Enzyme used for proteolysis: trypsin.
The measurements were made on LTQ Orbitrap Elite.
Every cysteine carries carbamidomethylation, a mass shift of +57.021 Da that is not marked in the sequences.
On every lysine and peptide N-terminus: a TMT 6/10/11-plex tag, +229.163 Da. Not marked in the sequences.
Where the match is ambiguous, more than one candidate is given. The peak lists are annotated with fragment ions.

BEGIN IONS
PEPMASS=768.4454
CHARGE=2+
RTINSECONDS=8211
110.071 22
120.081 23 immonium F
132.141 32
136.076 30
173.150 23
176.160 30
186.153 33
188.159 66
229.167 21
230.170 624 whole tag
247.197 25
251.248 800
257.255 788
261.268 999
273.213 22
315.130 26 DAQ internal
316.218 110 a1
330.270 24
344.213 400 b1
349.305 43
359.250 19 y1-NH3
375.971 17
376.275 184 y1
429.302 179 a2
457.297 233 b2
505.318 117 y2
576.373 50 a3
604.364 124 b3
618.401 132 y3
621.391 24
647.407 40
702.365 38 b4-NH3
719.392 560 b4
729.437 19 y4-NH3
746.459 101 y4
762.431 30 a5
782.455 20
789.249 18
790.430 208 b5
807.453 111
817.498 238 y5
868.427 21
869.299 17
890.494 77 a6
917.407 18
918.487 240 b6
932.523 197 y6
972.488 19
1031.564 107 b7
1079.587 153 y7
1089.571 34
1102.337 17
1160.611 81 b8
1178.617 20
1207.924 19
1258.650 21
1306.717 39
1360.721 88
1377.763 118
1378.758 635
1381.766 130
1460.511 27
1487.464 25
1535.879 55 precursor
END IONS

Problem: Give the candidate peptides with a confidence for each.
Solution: NLFDAQLEK
ID confidence: 0.99

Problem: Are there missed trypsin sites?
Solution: None.

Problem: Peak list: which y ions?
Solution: y1, y2, y3, y4, y5, y6 and y7.